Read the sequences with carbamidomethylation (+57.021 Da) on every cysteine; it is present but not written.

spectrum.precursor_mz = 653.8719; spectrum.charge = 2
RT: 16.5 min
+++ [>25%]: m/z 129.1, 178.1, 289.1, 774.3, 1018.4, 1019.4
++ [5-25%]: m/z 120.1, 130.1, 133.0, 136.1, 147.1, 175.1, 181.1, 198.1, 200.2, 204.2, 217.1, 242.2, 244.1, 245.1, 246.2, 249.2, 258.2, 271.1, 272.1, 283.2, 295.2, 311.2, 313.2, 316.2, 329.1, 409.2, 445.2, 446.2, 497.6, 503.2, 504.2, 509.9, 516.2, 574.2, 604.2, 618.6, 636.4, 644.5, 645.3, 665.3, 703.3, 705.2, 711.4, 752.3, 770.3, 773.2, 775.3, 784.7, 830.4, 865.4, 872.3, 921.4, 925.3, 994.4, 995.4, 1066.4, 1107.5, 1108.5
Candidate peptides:
1) AKIELSGQYIGK | confident
Formula: C59H99N15O18; Calculated monoisotopic mass: 1305.7293 Da; Cleavages seen: 8 of 11; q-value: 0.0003; Protein: RNA-binding protein spenito (nito, Q7KMJ6); Position in protein: 370-381; Species: Drosophila melanogaster; Observed mass: 1305.729 Da
Peak annotations: y1-H2O 129.1; imm Y 136.1; y1 147.1; b2 200.2; y2 204.2; b3-H2O 295.2; b3 313.2; y11²⁺ 618.6; y6 665.3; y7 752.3; y8 865.4; y9 994.4; y9 isotope 995.4; y10 1107.5; y10 isotope 1108.5

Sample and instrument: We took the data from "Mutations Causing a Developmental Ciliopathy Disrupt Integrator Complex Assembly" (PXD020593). The study covers Drosophila melanogaster and Homo sapiens. Cleaved with trypsin. Spectra from Orbitrap Fusion. Fragment masses are of low resolution, good to about 0.5 m/z.